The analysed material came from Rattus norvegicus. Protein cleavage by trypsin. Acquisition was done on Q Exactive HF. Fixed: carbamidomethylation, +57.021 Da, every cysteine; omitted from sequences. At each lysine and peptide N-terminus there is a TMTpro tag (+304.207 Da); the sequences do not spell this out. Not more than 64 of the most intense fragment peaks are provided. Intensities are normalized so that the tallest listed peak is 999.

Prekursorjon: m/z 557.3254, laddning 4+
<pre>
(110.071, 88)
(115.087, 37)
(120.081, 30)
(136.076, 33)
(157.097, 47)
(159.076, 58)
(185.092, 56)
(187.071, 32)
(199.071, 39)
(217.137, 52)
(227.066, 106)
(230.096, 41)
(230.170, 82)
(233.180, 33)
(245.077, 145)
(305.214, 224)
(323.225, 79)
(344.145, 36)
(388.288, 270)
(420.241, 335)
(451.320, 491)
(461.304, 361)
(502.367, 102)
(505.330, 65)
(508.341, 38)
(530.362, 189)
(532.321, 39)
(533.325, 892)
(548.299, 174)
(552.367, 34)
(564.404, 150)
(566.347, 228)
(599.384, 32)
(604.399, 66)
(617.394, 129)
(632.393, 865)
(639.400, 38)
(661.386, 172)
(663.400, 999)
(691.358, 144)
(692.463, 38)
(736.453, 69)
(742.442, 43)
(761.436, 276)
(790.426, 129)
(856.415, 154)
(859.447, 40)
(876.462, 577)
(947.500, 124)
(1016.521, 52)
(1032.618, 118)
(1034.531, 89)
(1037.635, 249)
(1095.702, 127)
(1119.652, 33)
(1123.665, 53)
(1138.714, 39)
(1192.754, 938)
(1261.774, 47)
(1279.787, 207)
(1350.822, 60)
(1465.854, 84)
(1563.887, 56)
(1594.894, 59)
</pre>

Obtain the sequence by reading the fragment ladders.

The precursor, m/z 557.3254 with charge state 4+, has neutral mass 2225.272 Da.

y ions read from the C-terminal end; the starting point is water plus a proton (19.018):
y1 451.320: +432.302 = K(+304.21)
y2 566.347: +115.027 = D
y3 663.400: +97.053 = P
y4 1095.702: +432.302 = K(+304.21)
y5 1192.754: +97.052 = P
y6 1279.787: +87.033 = S
y7 1350.822: +71.035 = A
y8 1465.854: +115.032 = D
y9 1594.894: +129.040 = E
Beyond the last y ion, up to the whole peptide (MH+): 631.39 = an open gap

b fragments, read from the N-terminus, starting with one proton (1.007):
b1 420.241: +419.234 = D with the terminal +304.21
b2 533.325: +113.084 = L/I
b3 632.393: +99.068 = V
b4 761.436: +129.043 = E
b5 876.462: +115.026 = D
b6 947.500: +71.038 = A
b7 1034.531: +87.031 = S
b9 1563.887: +529.356 = tentatively K(+304.21) + P, order unknown
Last b ion to whole peptide (MH+, less water): 644.38 = an open gap

The sequence assigned to this spectrum is DLVEDASPKPDK, and its computed mass is 2225.272 Da. Telling L from I takes more than these masses.

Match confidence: 99%
What each peak is:
- y1+, 451.320
- y2+, 566.347
- y3+, 663.400
- y4+, 1095.702
- y5+, 1192.754
- y6+, 1279.787
- y7+, 1350.822
- y8+, 1465.854
- y9+, 1594.894
- b1+, 420.241
- b2+, 533.325
- b3+, 632.393
- b4+, 761.436
- b5+, 876.462
- b6+, 947.500
- b7+, 1034.531
- b9+, 1563.887
- y6-H2O+, 1261.774
- b7-H2O+, 1016.521
- a2+, 505.330
- a3+, 604.399
- internal SP-CO, 157.097
- internal AS, 159.076
- internal SP, 185.092
- internal DA, 187.071
- internal ED-H2O, 227.066
- internal ED, 245.077
- internal VED, 344.145
- internal PK-CO, 502.367
- internal PK, 530.362
- internal SPK-H2O, 599.384
- internal SPK, 617.394
- internal PKPD, 742.442
- tag ion, 305.214